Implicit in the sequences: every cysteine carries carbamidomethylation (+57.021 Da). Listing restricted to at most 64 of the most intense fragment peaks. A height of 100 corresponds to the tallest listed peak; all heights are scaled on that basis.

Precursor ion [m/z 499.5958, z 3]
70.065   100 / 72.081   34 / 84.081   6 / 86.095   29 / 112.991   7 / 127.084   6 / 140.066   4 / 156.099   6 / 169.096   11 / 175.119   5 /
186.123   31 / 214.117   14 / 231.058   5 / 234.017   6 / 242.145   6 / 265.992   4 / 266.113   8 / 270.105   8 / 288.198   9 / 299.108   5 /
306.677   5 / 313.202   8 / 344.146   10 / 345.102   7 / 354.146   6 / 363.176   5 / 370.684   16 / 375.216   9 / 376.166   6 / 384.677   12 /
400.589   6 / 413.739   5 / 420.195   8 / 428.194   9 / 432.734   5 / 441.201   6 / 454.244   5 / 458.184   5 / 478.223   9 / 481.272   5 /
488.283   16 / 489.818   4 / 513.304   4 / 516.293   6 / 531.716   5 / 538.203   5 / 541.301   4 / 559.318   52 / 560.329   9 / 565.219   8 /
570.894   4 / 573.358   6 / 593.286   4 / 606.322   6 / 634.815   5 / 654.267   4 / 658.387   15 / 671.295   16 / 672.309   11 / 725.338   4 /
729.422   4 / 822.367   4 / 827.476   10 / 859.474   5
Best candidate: NVIDDNPAVAAELR - 99%
Modifications: none
Matched intensity: 58%
Backbone bonds with an ion: 8 of 13
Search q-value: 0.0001
Observed mass: 1495.766 Da
Order taken from the database: N1-V2, I3-N6, A11-E12
Annotation: P immonium = 70.07; V immonium = 72.08; L/I immonium = 86.10; int. PA = 169.10; y1 = 175.12; a2 = 186.12; b2 = 214.12; int. DD = 231.06; y2 = 288.20; int. IDD = 344.15; int. DDN = 345.10; y8^2 = 413.74; int. IDDN = 458.18; y4 = 488.28; y5-H2O = 541.30; y5 = 559.32; b6-NH3 = 654.27; y6 = 658.39; b6 = 671.30; y7 = 729.42; b8-NH3 = 822.37

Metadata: The sample material stems from Haloferax mediterranei ATCC 33500. Enzyme: trypsin. Precursor fragmentation: CID.